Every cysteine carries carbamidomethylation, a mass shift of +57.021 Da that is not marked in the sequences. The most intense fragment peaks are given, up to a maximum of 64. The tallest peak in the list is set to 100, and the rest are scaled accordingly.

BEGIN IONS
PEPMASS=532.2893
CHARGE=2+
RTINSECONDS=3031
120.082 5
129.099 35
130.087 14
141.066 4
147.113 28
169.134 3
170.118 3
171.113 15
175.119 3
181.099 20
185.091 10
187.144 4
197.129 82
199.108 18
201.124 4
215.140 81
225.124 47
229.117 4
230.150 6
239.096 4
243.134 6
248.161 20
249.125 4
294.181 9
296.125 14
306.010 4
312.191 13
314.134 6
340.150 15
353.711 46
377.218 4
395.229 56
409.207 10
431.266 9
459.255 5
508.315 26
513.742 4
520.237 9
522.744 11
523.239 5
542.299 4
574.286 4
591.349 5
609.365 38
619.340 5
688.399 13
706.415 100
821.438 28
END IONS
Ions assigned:
120.082,Imm-F
130.087,y1-NH3
147.113,y1
171.113,int PT-CO
181.099,int PT-H2O
199.108,int PT
201.124,int LD-CO
215.140,a2
225.124,b2-H2O
229.117,int LD
230.150,y2-H2O
243.134,b2
248.161,y2
249.125,int FT
294.181,int PTI-H2O
296.125,int DPT-H2O
312.191,int PTI
314.134,int DPT
340.150,b3-H2O
353.711,y6++
377.218,y3-H2O
395.229,y3
459.255,y8-NH3++
508.315,y4
591.349,y5-H2O
609.365,y5
688.399,y6-H2O
706.415,y6
821.438,y7
Peptide: ELDPTIFTK (99%)
Modified residues: none | Chemical formula: C49H78N10O16 | Calculated mass: 1062.5597 Da | Mass error: +4.1 ppm | Backbone bonds with an ion: 7 of 8 | Neutral mass: 1062.564 Da

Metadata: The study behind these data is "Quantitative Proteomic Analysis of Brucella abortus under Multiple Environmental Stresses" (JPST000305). Taxon: Brucella abortus. Sample details: strain: 104-M; material: cells. The enzyme used for digestion was trypsin. The spectra were recorded on Q Exactive.